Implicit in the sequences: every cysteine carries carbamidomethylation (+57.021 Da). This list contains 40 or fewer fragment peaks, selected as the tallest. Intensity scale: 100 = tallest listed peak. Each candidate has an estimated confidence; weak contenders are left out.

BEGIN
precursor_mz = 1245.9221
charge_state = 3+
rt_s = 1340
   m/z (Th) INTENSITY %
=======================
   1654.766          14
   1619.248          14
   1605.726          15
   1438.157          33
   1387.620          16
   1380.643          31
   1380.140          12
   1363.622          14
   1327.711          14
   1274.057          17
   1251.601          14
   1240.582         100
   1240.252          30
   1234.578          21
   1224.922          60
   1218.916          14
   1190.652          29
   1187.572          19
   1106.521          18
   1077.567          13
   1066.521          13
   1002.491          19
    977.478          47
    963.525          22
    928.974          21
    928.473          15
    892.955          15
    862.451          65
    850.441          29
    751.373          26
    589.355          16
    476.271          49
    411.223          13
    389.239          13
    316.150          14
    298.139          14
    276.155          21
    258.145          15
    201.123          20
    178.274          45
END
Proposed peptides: {"DISIANHVINIHTGNANAM[Oxidation]QNQQEEN[Deamidated]GSEISIEK": 0.98}
PTMs: oxidation on M19 and deamidation on N26 | Elemental formula: C153H247N47O60S | Precursor mass error: +0.1 ppm | Explained intensity: 70% | Bonds covered: 18 of 33 | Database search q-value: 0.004 | From protein: Minichromosome maintenance protein 5 (MCM5, P29496) | Protein's organism: Saccharomyces cerevisiae | Observed mass: 3734.744 Da | Residues whose order the peaks leave open: D1-S3, I4-H7, T13-N17, M19-Q20, N21-Q22, Q23-E24, G27-E29, E33-K34
Peak identities:
a2	201.12
y2-H2O	258.15
y2	276.16
b3-H2O	298.14
b3	316.15
y3	389.24
b4-H2O	411.22
y4	476.27
y5	589.36
b7	751.37
b8	850.44
y8	862.45
b17²⁺	892.96
b18²⁺	928.47
b18²⁺ 13C	928.97
b9	963.53
y9	977.48
b10	1077.57
y10	1106.52
b11	1190.65
prec-NH3³⁺	1240.25
prec-NH3³⁺ 13C	1240.58
b12	1327.71
y12	1363.62
b25²⁺	1380.14
b25²⁺ 13C	1380.64
y14	1605.73

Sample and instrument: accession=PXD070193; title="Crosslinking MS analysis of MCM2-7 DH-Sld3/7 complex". The sample was sourced from Saccharomyces cerevisiae. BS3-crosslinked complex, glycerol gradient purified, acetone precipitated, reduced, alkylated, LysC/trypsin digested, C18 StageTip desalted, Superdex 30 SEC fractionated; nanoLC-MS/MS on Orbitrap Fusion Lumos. Sample details: run type: fraction series; material: purified MCM2-7 double hexamer-Sld3/Sld7 protein complex; treatment: BS3 crosslinking; dose: 5 mM BS3; extract: tryptic peptides, size exclusion enriched crosslinked peptides; fraction: SEC fraction 6. Proteolysis was carried out with trypsin. Acquisition instrument: Orbitrap Fusion Lumos.